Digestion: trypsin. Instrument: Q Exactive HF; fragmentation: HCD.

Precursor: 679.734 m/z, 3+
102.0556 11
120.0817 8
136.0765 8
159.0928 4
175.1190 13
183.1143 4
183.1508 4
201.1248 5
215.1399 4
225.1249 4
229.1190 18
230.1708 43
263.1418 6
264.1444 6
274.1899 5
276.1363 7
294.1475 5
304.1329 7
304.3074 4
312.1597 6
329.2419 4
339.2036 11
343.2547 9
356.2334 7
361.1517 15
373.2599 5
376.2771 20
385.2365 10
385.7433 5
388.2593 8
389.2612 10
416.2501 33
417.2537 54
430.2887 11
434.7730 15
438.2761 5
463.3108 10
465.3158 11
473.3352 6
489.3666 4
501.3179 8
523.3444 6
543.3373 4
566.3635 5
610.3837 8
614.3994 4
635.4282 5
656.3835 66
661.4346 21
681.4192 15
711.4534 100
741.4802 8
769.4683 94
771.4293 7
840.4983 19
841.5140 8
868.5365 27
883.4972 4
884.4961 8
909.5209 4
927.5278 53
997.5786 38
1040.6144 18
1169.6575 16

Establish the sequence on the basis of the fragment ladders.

The 3+ precursor at m/z 679.734 corresponds to a neutral mass of 2036.180 Da.

y series, read from the C-terminus, starting from water plus a proton (19.018):
y1 175.1190: +156.1012 = R
y2 274.1899: +99.0709 = V
y3 373.2599: +99.0700 = V
y4 501.3179: +128.0580 = Q
y5 614.3994: +113.0815 = L/I
y6 711.4534: +97.0540 = P
y7 840.4983: +129.0449 = E
y8 927.5278: +87.0295 = S
y9 1040.6144: +113.0866 = L/I
y10 1169.6575: +129.0431 = E
From the final y ion to the whole peptide (MH+): 867.53 = an open gap

b ions read from the N-terminal end; the starting point is a proton (1.007):
b1 343.2547: +342.2474 = L/I with the terminal +229.16
b2 430.2887: +87.0340 = S
b4 656.3835: +226.0948 = possibly E + P
b5 769.4683: +113.0848 = L/I
b6 868.5365: +99.0682 = V
b7 997.5786: +129.0421 = E

These steps get as far as [TMT6plex]-LS{226.0948}LVELSEPLQVVR, leaving the gaps open. L = Leu or Ile.

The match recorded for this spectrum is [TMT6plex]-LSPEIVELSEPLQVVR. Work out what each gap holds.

226.0948: PE, 226.095 by calculation
The whole peptide comes to 2036.172 Da, against 2036.180 measured.

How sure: very high
Explained peaks: 711.4534: y6, 769.4683: b5, 656.3835: b4, 927.5278: y8, 230.1708: whole tag, 997.5786: b7, 868.5365: b6, 840.4983: y7, 229.1190: internal-VE, 1040.6144: y9, 1169.6575: y10, 175.1190: y1, 102.0556: immonium E, 339.2036: internal-PLQ, 430.2887: b2, 343.2547: b1, 501.3179: y4, 356.2334: y6^2, 373.2599: y3, 201.1248: internal-LS, 274.1899: y2, 438.2761: internal-PLQV, 909.5209: y8-18, 614.3994: y5, 183.1143: internal-LS-18